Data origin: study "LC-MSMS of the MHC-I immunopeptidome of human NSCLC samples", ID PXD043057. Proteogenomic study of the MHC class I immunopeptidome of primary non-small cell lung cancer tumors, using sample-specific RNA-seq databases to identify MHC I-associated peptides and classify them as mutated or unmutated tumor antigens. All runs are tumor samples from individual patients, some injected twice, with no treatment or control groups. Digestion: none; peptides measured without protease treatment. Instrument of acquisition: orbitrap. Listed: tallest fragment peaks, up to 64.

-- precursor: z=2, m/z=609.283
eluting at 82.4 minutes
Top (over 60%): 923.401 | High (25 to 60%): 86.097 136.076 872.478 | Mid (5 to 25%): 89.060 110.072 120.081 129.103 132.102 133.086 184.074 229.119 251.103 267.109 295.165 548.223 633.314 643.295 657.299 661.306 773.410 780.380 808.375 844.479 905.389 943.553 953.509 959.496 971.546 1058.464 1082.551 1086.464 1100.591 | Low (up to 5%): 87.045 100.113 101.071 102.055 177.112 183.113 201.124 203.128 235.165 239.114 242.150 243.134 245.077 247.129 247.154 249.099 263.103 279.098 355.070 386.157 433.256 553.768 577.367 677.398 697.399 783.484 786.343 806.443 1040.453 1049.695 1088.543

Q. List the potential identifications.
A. HEHGSLFDYL 99%

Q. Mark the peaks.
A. 923.401 (b8); 136.076 (Y immonium); 86.097 (L/I immonium); 661.306 (b6); 120.081 (F immonium); 110.072 (H immonium); 808.375 (b7); 132.102 (y1); 295.165 (y2); 643.295 (b6-H2O); 267.109 (b2); 1086.464 (b9); 251.103 (internal DY-CO); 780.380 (a7); 548.223 (b5); 1058.464 (a9); 905.389 (b8-H2O); 633.314 (a6); 102.055 (E immonium); 386.157 (b3-H2O); 183.113 (internal SL-H2O); 201.124 (internal SL); 263.103 (internal FD); 279.098 (internal DY); 239.114 (a2); 249.099 (b2-H2O)
Another precursor seems to contribute: RLYPWGVVEV, 2+, precursor 609.34. Ions: 247.129 (y2); 433.256 (b3); 773.410 (b6); 872.478 (b7); 971.546 (b8); 1100.591 (b9)